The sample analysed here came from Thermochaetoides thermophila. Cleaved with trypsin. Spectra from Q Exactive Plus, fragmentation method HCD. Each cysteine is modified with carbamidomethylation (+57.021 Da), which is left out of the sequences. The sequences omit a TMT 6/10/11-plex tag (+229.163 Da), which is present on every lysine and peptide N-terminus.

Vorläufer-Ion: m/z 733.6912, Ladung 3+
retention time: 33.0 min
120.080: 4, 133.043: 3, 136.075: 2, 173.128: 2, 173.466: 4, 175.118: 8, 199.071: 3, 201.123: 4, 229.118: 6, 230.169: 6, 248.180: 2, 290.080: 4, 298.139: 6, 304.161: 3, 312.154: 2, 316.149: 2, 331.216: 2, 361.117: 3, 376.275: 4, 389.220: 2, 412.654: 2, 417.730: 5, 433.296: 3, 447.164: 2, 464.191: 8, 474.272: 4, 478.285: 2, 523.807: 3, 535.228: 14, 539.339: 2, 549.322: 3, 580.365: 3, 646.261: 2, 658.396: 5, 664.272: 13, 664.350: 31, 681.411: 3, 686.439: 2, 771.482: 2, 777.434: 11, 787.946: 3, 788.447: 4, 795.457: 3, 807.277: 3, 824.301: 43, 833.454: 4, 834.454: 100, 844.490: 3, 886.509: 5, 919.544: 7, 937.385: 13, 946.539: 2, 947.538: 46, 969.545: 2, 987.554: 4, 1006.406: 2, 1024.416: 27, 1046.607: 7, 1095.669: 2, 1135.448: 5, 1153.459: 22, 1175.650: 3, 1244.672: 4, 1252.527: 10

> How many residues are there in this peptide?
Peptide length = 17 residues.

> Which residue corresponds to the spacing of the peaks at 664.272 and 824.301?
The residue mass of cysteine (C) with carbamidomethylation is 160.031, which matches the gap of 160.029.

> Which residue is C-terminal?
Arginine (R)

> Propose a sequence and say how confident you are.
1. TFADLGIVESLCEACER (secure, 99%)

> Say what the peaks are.
immonium F at 120.080; immonium C(cam) at 133.043; int SL-CO at 173.128; y1 at 175.118; int SL at 201.123; int DL at 229.118; whole tag at 230.169; int CE at 290.080; int VES-H2O at 298.139; y2 at 304.161; int VES at 316.149; b1 at 331.216; int CEA at 361.117; y6^2+ at 412.654; y3-NH3 at 447.164; y3 at 464.191; b2 at 478.285; y4 at 535.228; b3 at 549.322; y5-H2O at 646.261; y5 at 664.272; b4 at 664.350; b5 at 777.434; y6-NH3 at 807.277; y6 at 824.301; b6 at 834.454; a7 at 919.544; y7 at 937.385; b7 at 947.538; y8-H2O at 1006.406; y8 at 1024.416; b8 at 1046.607; y9-H2O at 1135.448; y9 at 1153.459; b9 at 1175.650; b10-H2O at 1244.672; y10 at 1252.527

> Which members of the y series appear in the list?
y1, y2, y3, y4, y5, y6, y7, y8, y9 and y10.

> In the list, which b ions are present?
b1, b2, b3, b4, b5, b6, b7, b8 and b9.